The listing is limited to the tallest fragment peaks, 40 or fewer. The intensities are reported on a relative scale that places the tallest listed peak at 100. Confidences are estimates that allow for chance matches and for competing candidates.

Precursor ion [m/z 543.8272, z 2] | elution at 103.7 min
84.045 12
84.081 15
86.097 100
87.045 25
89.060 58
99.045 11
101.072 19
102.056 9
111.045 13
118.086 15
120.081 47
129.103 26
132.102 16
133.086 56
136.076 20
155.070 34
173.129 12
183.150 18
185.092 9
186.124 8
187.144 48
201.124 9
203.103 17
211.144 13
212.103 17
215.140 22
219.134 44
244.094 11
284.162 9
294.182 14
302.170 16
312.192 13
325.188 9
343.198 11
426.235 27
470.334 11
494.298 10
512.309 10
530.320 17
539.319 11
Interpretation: TLQTIPLTTV (99%)
Modifications: none; Chemical formula: C49H87N11O16; Theoretical neutral mass: 1085.6332 Da; Mass error: +6.1 ppm; Backbone bonds with an ion: 5 of 9; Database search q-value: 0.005; Species: Homo sapiens; Measured neutral mass: 1085.640 Da; Residues whose order the peaks leave open: T1-L2, T4-I5, P6-T8
Peak assignments:
84.045 12 immonium Q-NH3
84.081 15 unknown
86.097 100 immonium L/I
87.045 25 unknown
89.060 58 unknown
99.045 11 unknown
101.072 19 immonium Q
102.056 9 unknown
111.045 13 unknown
118.086 15 y1
120.081 47 unknown
129.103 26 unknown
132.102 16 unknown
133.086 56 unknown
136.076 20 unknown
155.070 34 unknown
173.129 12 unknown
183.150 18 unknown
185.092 9 unknown
186.124 8 unknown
187.144 48 a2
201.124 9 y2-H2O
203.103 17 unknown
211.144 13 unknown
212.103 17 unknown
215.140 22 b2
219.134 44 y2
244.094 11 unknown
284.162 9 unknown
294.182 14 internal TIP-H2O
302.170 16 y3-H2O
312.192 13 internal TIP
325.188 9 b3-H2O
343.198 11 b3
426.235 27 b4-H2O
470.334 11 unknown
494.298 10 unknown
512.309 10 y5-H2O
530.320 17 y5
539.319 11 b5-H2O

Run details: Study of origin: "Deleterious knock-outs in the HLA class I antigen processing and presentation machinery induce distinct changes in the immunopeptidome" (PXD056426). The sample was taken from Homo sapiens. Conditions of this sample: strain: HAP1; material: cultured cells; extract: HLA class I immunopeptides (W6/32 immunoprecipitation). The analysis was done without digesting the sample with a protease. Instrument: Q Exactive HF; fragmentation: HCD.